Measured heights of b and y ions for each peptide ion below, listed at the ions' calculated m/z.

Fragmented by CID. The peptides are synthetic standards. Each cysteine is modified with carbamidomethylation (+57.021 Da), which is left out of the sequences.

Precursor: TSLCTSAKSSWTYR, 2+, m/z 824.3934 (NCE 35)
'302.171' '2' b3
'338.182' '4' y2
'425.210' '2' b8++
'439.230' '11' y3
'462.202' '4' b4
'464.238' '2' y7++
'499.756' '1' y8++
'512.242' '2' b10++
'543.272' '2' y9++
'563.249' '3' b5
'593.796' '5' y10++
'605.282' '2' b11++
'625.309' '16' y4
'650.281' '5' b6
'673.812' '61' y11++
'712.341' '35' y5
'721.319' '10' b7
'730.354' '71' y12++
'737.338' '3' b13++
'773.870' '19' y13++
'799.373' '100' y6
'849.413' '5' b8
'927.468' '64' y7
'936.445' '16' b9
'998.505' '43' y8
'1023.478' '6' b10
'1085.537' '55' y9
'1186.585' '50' y10
'1209.557' '5' b11
'1310.604' '3' b12
'1346.616' '19' y11
'1459.700' '3' y12
'1473.668' '4' b13
'1546.732' '1' y13

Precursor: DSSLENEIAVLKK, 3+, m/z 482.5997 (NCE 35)
'138.108' '1' y2++
'147.113' '1' y1
'203.066' '10' b2
'244.184' '2' y4++
'275.208' '1' y2
'279.702' '1' y5++
'290.098' '1' b3
'336.244' '1' y6++
'388.292' '1' y3
'403.182' '2' b4
'457.787' '7' y8++
'487.360' '1' y4
'522.308' '36' y9++
'532.225' '1' b5
'558.397' '2' y5
'578.850' '19' y10++
'622.366' '100' y11++
'646.268' '1' b6
'650.343' '1' b12++
'665.882' '3' y12++
'671.481' '7' y6
'775.310' '1' b7
'800.524' '1' y7
'888.395' '1' b8
'914.567' '1' y8
'959.432' '1' b9
'1043.609' '1' y9
'1058.500' '1' b10
'1171.584' '1' b11

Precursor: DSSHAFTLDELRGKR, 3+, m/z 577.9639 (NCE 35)
'175.119' '9' y1
'203.066' '1' b2
'303.214' '1' y2
'315.214' '28' y5++
'323.135' '1' b6++
'360.235' '3' y3
'373.659' '1' b7++
'379.735' '52' y6++
'427.157' '11' b4
'430.201' '1' b8++
'437.249' '3' y7++
'487.714' '3' b9++
'493.791' '7' y8++
'498.194' '23' b5
'516.336' '3' y4
'544.315' '30' y9++
'552.236' '5' b10++
'608.778' '10' b11++
'617.849' '100' y10++
'629.421' '3' y5
'645.263' '9' b6
'653.367' '86' y11++
'686.828' '3' b12++
'715.339' '6' b13++
'721.897' '29' y12++
'746.310' '4' b7
'758.463' '4' y6
'765.413' '30' y13++
'779.386' '23' b14++
'808.929' '2' y14++
'859.394' '3' b8
'873.490' '2' y7
'974.421' '12' b9
'1087.622' '1' y9
'1103.464' '6' b10
'1216.548' '1' b11

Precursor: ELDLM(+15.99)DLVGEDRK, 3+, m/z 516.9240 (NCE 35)
'147.113' '1' y1
'152.111' '1' y2++
'209.624' '1' y3++
'243.134' '2' b2
'274.145' '9' y4++
'302.656' '27' y5++
'303.214' '27' y2
'352.190' '10' y6++
'358.161' '1' b3
'408.732' '5' y7++
'418.241' '1' y3
'466.246' '44' y8++
'471.245' '3' b4
'539.763' '93' y9++
'547.283' '1' y4
'596.306' '30' y10++
'604.305' '2' y5
'618.280' '1' b5
'653.819' '100' y11++
'703.373' '1' y6
'710.361' '1' y12++
'733.307' '1' b6
'816.457' '1' y7
'846.391' '1' b7
'931.484' '1' y8
'945.460' '1' b8
'1002.481' '1' b9
'1131.524' '1' b10
'1191.604' '1' y10

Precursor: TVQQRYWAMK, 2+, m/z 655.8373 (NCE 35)
'201.123' '5' b2
'278.153' '30' y2
'329.182' '3' b3
'349.190' '29' y3
'388.706' '5' b6++
'457.241' '2' b4
'517.264' '22' b8++
'535.270' '25' y4
'555.779' '85' y8++
'582.785' '20' b9++
'605.313' '20' y9++
'613.342' '37' b5
'698.333' '24' y5
'776.405' '25' b6
'854.434' '14' y6
'962.484' '48' b7
'982.493' '30' y7
'1033.521' '100' b8
'1110.551' '28' y8
'1164.562' '85' b9

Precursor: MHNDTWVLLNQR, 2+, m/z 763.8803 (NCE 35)
'269.107' '37' b2
'303.178' '4' y2
'383.150' '8' b3
'393.155' '1' b6++
'417.220' '34' y3
'498.177' '15' b4
'499.232' '3' b8++
'515.296' '1' y8++
'530.305' '43' y4
'599.224' '13' b5
'629.831' '1' y10++
'643.389' '75' y5
'676.824' '1' b11++
'698.360' '66' y11++
'742.457' '49' y6
'785.304' '21' b6
'884.372' '42' b7
'928.536' '40' y7
'997.456' '31' b8
'1029.584' '33' y8
'1110.540' '34' b9
'1144.611' '28' y9
'1224.583' '6' b10
'1258.654' '100' y10
'1352.642' '3' b11
'1395.713' '1' y11

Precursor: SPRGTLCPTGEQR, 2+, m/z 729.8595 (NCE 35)
'303.178' '87' y2
'341.193' '10' b3
'398.215' '6' b4
'432.220' '5' y3
'489.242' '7' y4
'499.262' '2' b5
'578.774' '7' b11++
'612.346' '13' b6
'637.817' '52' y11++
'642.804' '10' b12++
'686.344' '25' y12++
'687.342' '44' y6
'772.377' '36' b7
'847.373' '31' y7
'869.430' '5' b8
'960.457' '13' y8
'970.477' '7' b9
'1027.499' '4' b10
'1061.504' '7' y9
'1118.526' '49' y10
'1156.542' '100' b11
'1284.600' '14' b12